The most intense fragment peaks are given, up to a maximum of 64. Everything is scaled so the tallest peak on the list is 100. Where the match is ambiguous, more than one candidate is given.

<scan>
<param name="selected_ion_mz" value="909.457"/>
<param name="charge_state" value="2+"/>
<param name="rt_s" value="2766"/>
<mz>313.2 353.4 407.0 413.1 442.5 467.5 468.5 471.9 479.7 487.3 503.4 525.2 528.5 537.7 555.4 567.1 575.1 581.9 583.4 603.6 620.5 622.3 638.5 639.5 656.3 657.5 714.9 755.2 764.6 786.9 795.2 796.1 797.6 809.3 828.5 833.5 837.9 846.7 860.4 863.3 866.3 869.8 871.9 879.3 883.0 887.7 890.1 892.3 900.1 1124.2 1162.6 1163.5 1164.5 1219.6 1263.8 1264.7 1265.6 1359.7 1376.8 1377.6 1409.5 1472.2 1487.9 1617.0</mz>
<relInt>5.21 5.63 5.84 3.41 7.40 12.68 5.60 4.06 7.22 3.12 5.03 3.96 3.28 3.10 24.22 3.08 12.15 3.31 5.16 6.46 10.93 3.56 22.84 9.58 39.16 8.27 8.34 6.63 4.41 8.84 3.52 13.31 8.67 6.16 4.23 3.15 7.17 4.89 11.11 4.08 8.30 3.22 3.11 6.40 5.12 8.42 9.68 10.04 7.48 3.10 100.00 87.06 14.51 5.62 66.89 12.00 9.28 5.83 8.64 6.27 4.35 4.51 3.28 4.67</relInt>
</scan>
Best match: SPQELTPSSQSEGVMLK [probable]
Modified residues: none
Intensity explained: 57%
Backbone bonds with an ion: 5 of 16
Species: Homo sapiens
Order not shown by the fragments: P2-Q3, P7-K17
Peak assignments: y11+ = 1162.6 | y11+ M+1 = 1163.5 | y12+ = 1263.8 | b6+ = 656.3 | b5+ = 555.4 | b6-H2O+ = 638.5 | y12+ M+1 = 1264.7 | y13+ = 1376.8 | y16++ = 866.3 | b6+ M+1 = 657.5 | y13+ M+1 = 1377.6 | y13-NH3+ = 1359.7 | b3+ = 313.2 | y15-NH3+ = 1617.0 | y11++ = 581.9 | y14-H2O+ = 1487.9

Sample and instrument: The sample derives from Homo sapiens. Sample details: strain: ABC-1; material: cells; health: lung adenocarcinoma. The protein sample was treated with trypsin for digestion. The mass spectrometer used was LTQ Orbitrap, with CID as the fragmentation method. Fragments were measured at unit resolution, so match them within 0.5 m/z.